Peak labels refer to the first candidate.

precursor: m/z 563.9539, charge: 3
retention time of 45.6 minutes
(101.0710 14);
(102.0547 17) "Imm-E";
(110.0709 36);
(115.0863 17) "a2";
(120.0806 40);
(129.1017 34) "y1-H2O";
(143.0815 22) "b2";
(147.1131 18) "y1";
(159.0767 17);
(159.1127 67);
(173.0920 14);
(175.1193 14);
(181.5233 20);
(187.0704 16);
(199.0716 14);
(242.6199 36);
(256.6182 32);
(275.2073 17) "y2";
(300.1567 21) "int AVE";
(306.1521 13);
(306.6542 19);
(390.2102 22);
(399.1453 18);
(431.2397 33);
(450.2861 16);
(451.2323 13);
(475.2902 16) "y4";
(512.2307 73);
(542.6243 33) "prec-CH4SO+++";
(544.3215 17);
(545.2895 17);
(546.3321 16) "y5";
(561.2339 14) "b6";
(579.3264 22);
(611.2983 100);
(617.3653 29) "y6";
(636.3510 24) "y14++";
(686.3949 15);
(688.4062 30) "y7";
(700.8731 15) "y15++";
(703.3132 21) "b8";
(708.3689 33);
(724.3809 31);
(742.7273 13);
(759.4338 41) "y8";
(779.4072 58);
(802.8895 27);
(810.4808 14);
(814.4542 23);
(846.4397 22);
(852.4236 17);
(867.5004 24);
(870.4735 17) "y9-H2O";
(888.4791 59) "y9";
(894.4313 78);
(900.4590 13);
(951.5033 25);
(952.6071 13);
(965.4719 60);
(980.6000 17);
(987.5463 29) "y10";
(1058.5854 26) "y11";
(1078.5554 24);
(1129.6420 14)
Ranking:
  AAM[Oxidation]EAAAAVEAAAAAEKK (prob. 99%)
PTMs: oxidation on M3 | Error: -0.3 ppm | Cleavages seen: 14 of 17 | Protein: Eukaryotic translation initiation factor 5B (TGME49_214270, S8GDQ5) | Protein positions: 515-532
Apparently also in the isolation window: HM[Oxidation]NIVLADAEEFRK, charge 3, m/z 563.62; its peaks: 399.15 (b3); 450.29 (y3); 512.23 (b4); 579.33 (y4); 611.30 (b5); 708.37 (y5); 724.38 (b6); 779.41 (y6); 894.43 (y7); 965.47 (y8); 1078.56 (y9)

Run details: In terms of species, the sample is from Toxoplasma gondii ME49. The sample: strain: ME49; extract: in-gel tryptic digest. Proteins were digested with trypsin. Which instrument? Orbitrap Eclipse.